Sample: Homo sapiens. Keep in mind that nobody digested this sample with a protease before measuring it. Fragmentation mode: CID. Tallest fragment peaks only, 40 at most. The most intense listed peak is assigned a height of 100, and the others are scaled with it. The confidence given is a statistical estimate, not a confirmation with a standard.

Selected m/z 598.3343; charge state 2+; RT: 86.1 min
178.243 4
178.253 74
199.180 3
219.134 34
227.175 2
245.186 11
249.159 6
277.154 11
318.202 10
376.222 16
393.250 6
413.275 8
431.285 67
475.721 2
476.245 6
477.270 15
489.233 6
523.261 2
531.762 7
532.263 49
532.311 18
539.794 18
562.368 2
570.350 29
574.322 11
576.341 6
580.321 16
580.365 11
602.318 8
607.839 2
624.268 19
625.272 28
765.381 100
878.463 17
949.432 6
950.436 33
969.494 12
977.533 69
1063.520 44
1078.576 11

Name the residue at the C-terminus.
Valine (V)

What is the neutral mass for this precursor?
The m/z less the proton mass (1.00728), all multiplied by 2, is 1194.654 Da.

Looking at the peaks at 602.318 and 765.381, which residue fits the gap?
Between the peaks lies a gap of 163.063, matching tyrosine (Y), for which the residue mass is 163.063.

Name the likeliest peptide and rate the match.
LLPDYYLVTV - 0.99

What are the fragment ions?
y2+ at 219.134, y3+ at 318.202, y4+ at 431.285, y8+ at 969.494, b2+ at 227.175, b5+ at 602.318, b6+ at 765.381, b7+ at 878.463, b8+ at 977.533, b9+ at 1078.576, y4-H2O+ at 413.275, y5-H2O+ at 576.341, a2+ at 199.180, a5+ at 574.322, int YL-CO at 249.159, int YL at 277.154, int YLV at 376.222, int YLVT at 477.270, int LPDY at 489.233

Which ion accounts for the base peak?
For m/z 765.381, the assignment is b6+: the first 6 residues (LLPDYY), charge 1+.

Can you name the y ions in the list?
y2, y3, y4 and y8.

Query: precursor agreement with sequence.
Error in ppm: +0.4 (calculated m/z 598.3341).

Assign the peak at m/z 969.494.
m/z 969.494 is identified as y8+, representing the last 8 residues (PDYYLVTV), charge 1+.